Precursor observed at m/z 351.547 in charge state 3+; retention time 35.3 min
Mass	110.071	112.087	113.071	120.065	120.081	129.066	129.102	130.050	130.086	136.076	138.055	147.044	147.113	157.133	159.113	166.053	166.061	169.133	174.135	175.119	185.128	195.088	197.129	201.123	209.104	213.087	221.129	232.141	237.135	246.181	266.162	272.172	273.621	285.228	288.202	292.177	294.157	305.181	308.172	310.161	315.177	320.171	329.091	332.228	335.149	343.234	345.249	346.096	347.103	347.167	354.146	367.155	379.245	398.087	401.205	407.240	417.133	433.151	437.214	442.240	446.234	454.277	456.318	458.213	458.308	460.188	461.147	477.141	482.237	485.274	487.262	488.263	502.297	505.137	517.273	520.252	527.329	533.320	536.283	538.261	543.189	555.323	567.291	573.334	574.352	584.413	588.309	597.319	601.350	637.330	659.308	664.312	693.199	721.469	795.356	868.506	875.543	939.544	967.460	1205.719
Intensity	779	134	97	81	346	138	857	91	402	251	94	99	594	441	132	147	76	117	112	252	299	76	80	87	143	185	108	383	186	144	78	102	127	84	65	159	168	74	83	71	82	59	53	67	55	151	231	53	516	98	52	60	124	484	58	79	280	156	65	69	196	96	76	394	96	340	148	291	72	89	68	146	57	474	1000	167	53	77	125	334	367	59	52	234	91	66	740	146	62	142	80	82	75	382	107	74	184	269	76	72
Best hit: LAM(+15.99)HKLPVK (near certain, 99%)
Theoretical neutral mass: 1051.6212 Da; Share of listed intensity explained: 28%; Backbone bonds with an ion: 8 of 8; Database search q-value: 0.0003; Order not fixed by the main ion series: none
Fragment assignments:
147.11: y1
246.18: y2
343.23: y3
456.32: y4
584.41: y5
721.47: y6
868.51: y7
939.54: y8
185.13: b2
597.32: b5
129.10: y1-18
130.09: y1-17
875.54: y8-64
533.32: b5-64
157.13: a2
379.25: int. HKL
110.07: imm(H)

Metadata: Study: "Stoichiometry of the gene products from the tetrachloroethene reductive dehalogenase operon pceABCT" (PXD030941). Proteins were proteolysed with trypsin. Data were collected on Orbitrap Exploris 480.